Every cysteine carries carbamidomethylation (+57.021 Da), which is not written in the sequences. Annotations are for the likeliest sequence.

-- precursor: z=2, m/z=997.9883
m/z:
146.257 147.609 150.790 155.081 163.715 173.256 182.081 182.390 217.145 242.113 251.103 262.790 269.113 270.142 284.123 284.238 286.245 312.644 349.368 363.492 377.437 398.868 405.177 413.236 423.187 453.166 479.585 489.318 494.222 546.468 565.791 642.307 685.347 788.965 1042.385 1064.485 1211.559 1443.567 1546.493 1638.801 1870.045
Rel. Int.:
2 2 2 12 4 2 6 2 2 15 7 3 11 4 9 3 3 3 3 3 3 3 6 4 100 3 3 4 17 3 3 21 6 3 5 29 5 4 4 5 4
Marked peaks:
m/z 182.08: y1 +Y
m/z 269.11: y2 +S
m/z 423.19: y4 +PG
m/z 494.22: y5 +A
m/z 1064.49: y11
m/z 1211.56: y12 +F
m/z 685.35: b7
m/z 251.10: y2-18
m/z 405.18: y4-18
m/z 155.08: internal-PG
m/z 242.11: internal-PGS
m/z 284.12: internal-PGE
m/z 413.24: internal-LEGL
Assignment: ASNLEGLVFPGESSLAPGSY
P(correct): 90%
Chemical formula: C89H135N21O31 | Calculated mass: 1993.9633 Da | Matched intensity: 68% | Cleavages seen: 7 of 19 | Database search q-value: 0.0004 | Source protein: RING finger protein unkempt homolog (Unk, Q8BL48) | Taxon: Mus musculus | Observed mass: 1993.962 Da

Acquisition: Origin (species): Mus musculus. The sample: material: RNA pull-down eluate from differentiated neuronal cell lysate; extract: desthiobiotinylated RNA affinity purification. Enzyme used for proteolysis: trypsin. What were the spectra measured on? Q Exactive HF. Fragment m/z values are singly charged equivalents where a charge could be assigned, and as recorded otherwise.